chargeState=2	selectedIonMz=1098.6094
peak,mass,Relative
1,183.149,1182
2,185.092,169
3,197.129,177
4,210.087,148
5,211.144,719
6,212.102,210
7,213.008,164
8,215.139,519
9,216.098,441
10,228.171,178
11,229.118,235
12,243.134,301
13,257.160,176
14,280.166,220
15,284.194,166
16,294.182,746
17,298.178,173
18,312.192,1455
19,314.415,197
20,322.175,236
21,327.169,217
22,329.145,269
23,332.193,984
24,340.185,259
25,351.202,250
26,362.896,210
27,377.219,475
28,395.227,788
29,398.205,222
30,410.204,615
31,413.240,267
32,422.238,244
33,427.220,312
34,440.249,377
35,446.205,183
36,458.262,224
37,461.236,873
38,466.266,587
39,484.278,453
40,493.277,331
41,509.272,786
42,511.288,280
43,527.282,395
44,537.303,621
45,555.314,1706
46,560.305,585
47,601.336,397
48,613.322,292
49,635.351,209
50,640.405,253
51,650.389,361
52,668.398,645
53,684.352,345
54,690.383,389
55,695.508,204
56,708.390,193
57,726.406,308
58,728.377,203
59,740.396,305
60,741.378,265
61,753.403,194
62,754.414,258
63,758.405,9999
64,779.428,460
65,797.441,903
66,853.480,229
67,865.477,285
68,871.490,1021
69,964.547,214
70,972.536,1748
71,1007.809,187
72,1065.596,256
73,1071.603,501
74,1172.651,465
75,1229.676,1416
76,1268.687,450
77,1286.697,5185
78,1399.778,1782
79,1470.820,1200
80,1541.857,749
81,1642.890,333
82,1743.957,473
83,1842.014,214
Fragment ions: 332.193 -> y3, 461.236 -> y4, 560.305 -> y5, 758.405 -> y7, 871.490 -> y8, 972.536 -> y9, 1071.603 -> y10, 1172.651 -> y11, 1229.676 -> y12, 1286.697 -> y13, 1399.778 -> y14, 1470.820 -> y15, 1541.857 -> y16, 1642.890 -> y17, 1743.957 -> y18, 243.134 -> b2, 340.185 -> b3, 726.406 -> b7, 797.441 -> b8, 257.160 -> y2-H2O, 740.396 -> y7-H2O, 741.378 -> y7-NH3, 853.480 -> y8-H2O, 1268.687 -> y13-H2O, 322.175 -> b3-H2O, 708.390 -> b7-H2O, 779.428 -> b8-H2O, 215.139 -> a2, 312.192 -> a3, 183.149 -> int IP-CO, 211.144 -> int IP, 216.098 -> int GGT, 229.118 -> int VE, 280.166 -> int PTV-H2O, 298.178 -> int PTV, 413.240 -> int PITT, 427.220 -> int PTVE, 484.278 -> int PITTA, 555.314 -> int PITTAA
Putative peptide: EIPITTAALGGTVTIPTVEGQK
Confidence: 99%
Other possibilities: none
Modified residues: none
Molecular formula: C97H166N24O33
Theoretical neutral mass: 2195.2049 Da
Error: -0.3 ppm
Matched intensity: 73%
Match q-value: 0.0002
Source protein: DnaJ homolog 1, mitochondrial (MDJ1, P35191)
Residues the ladder does not order: E1-I2, P16-T17, G20-K22

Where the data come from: Species: Saccharomyces cerevisiae. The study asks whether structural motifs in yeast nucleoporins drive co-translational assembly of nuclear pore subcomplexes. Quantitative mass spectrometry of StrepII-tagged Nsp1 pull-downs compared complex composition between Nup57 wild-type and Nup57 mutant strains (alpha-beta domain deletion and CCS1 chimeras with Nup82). The sample: material: affinity pull-down eluate. Digestion was done with trypsin. Measurements were performed with Orbitrap Fusion Lumos as the instrument. Note that fragments of known charge are reported as if singly charged.